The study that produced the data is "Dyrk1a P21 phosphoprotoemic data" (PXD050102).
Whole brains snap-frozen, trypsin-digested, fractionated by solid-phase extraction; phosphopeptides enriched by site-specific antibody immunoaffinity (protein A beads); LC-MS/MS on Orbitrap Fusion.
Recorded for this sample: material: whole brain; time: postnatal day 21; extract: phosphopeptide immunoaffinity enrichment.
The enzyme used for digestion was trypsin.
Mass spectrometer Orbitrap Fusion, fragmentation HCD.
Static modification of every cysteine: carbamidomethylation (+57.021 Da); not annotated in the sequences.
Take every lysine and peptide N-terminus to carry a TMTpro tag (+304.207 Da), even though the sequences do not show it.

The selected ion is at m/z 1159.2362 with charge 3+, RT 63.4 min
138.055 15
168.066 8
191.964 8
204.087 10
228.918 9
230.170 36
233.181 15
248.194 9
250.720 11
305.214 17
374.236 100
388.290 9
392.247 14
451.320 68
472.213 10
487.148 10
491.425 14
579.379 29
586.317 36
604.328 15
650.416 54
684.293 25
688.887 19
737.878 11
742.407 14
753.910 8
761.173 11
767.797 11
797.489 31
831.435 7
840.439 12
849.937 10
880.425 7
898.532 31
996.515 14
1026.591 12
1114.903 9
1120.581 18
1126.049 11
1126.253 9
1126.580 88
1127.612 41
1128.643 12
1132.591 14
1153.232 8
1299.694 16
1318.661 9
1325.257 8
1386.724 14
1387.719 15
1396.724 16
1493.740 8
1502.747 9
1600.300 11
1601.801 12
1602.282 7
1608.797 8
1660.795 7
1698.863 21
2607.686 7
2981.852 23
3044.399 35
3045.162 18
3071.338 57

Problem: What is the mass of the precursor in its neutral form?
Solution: 3474.687 Da, the result of (m/z minus 1.00728) times 3.

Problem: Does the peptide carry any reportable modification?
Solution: Yes; phosphorylation on S1.

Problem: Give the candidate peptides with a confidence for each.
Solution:
1. S(ph)PDGVSKDESSPSQSGDTQTFAQK - confident, 99%

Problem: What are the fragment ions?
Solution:
451.320,y1+
579.379,y2+
650.416,y3+
797.489,y4+
898.532,y5+
1026.591,y6+
1299.694,y9+
1386.724,y10+
1601.801,y12+
1698.863,y13+
849.937,y13++
1318.661,y19++
1396.724,y21++
1502.747,y23++
472.213,b1+
684.293,b3+
737.878,b8++
1387.719,y21-H2O++
1493.740,y23-H2O++
586.317,b3-H3PO4+
742.407,b5-H3PO4+
688.887,b8-H3PO4++
840.439,b11-H3PO4++
880.425,b11-H2O++
996.515,b14-H3PO4++
1126.049,b17-H3PO4++
1126.580,prec-H3PO4+++
1153.232,prec-H2O+++
305.214,intact tag